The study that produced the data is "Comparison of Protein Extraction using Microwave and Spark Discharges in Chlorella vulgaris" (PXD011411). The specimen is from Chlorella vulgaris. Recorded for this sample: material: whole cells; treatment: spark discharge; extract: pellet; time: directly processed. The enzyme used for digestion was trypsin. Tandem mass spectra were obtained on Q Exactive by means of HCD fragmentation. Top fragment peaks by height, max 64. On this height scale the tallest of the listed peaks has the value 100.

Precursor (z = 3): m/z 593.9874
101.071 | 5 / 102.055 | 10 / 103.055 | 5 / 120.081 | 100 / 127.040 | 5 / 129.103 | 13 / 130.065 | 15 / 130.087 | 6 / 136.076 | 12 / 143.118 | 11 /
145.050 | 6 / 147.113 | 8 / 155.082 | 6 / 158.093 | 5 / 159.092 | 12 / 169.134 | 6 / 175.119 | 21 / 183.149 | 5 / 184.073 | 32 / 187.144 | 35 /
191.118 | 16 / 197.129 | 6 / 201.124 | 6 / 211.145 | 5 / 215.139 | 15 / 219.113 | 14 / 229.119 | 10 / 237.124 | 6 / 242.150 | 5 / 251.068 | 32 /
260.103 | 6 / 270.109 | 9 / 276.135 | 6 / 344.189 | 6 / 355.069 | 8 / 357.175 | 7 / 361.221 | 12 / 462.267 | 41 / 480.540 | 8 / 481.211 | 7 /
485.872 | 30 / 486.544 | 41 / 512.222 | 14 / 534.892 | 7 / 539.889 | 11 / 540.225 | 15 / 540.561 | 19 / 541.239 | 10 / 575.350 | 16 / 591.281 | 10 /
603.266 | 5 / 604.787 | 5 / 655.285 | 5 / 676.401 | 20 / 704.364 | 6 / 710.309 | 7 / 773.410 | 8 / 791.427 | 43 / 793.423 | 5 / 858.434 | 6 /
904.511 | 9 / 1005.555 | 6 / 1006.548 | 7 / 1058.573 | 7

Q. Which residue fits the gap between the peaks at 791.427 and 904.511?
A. It works out to 113.084, which fits leucine or isoleucine (L/I) (residue mass 113.084).

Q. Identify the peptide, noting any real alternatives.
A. FAGLDSLATIDTITSVR, probability 99%

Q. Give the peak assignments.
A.
- 120.081: imm. F
- 158.093: y1-NH3
- 175.119: y1
- 187.144: TI-CO internal
- 191.118: a2
- 197.129: TI-H2O internal
- 201.124: SL internal
- 215.139: TI internal
- 219.113: b2
- 229.119: LD internal
- 242.150: AGL internal
- 276.135: b3
- 344.189: y3-NH3
- 357.175: AGLD internal
- 361.221: y3
- 462.267: y4
- 575.350: y5
- 591.281: b6
- 676.401: y6
- 704.364: b7
- 773.410: y7-H2O
- 791.427: y7
- 858.434: b9-H2O
- 904.511: y8
- 1005.555: y9

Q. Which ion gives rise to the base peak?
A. That's imm. F at m/z 120.081, in other words the immonium ion of phenylalanine.